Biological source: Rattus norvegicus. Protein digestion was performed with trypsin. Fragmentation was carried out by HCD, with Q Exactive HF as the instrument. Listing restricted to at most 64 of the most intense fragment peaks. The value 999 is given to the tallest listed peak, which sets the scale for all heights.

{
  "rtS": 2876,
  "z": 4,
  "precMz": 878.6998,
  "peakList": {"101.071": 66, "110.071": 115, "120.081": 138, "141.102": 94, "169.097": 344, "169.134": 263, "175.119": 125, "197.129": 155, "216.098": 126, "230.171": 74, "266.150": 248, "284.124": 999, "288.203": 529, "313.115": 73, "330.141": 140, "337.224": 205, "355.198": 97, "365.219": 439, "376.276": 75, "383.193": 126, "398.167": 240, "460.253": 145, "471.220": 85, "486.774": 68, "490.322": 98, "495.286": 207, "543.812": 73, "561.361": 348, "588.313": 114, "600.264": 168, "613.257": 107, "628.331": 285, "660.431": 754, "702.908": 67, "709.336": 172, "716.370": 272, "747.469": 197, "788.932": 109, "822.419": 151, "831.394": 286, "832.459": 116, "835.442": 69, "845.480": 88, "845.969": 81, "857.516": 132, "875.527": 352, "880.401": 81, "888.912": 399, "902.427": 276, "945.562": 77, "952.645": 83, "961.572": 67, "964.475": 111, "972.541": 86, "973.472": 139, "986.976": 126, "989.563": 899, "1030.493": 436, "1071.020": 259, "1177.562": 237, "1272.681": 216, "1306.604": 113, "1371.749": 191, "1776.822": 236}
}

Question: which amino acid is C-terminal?
R, that is, arginine.

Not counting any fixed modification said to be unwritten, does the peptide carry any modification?
Yes, it has a TMT 6/10/11-plex tag on the N-terminus.

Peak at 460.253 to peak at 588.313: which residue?
The gap is 128.060, which matches glutamine (Q), residue mass 128.059.

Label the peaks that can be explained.
mz,ion
175.119,y1 +R
288.203,y2 +L
460.253,y4 +GD
588.313,y5 +Q
716.370,y6 +Q
831.394,y7 +D
902.427,y8 +A
973.472,y9 +A
1030.493,y10 +G
1177.562,y11 +F
1306.604,y12 +E
1776.822,y17
888.912,y17++
986.976,y19++ +PV
1071.020,y21++ +PA
490.322,b2 +(+229.16)-FL
561.361,b3 +A
660.431,b4 +V
747.469,b5 +S
875.527,b6 +Q
989.563,b7 +N
1272.681,b10 +PAD
1371.749,b11 +V
880.401,y17-NH3++
857.516,b6-H2O
972.541,b7-NH3
961.572,a7
141.102,int(PA-CO)
169.097,int(PA)
169.134,int(VP-CO)
197.129,int(VP)
216.098,int(SQ)
266.150,int(PAP)
284.124,int(PAD)
330.141,int(SQN)
355.198,int(VPTG)
365.219,int(VPAP)
383.193,int(PADV)
398.167,int(NPAD)
471.220,int(PTGSQ)
600.264,int(PTGSQE)
101.071,imm. Q
120.081,imm. F
230.171,cleaved tag

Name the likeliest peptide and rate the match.
(+229.16)-FLAVSQNPADVPAPVPTGSQEFGAADQQGDLR (0.99)

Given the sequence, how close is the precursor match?
Calculation gives m/z 878.6968, hence an error of +3.4 ppm.

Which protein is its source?
Golgin subfamily A member 2 (Golga2, Q62839), residues 899 to 930.

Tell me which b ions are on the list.
b2, b3, b4, b5, b6, b7, b10 and b11.

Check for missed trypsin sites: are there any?
It has none.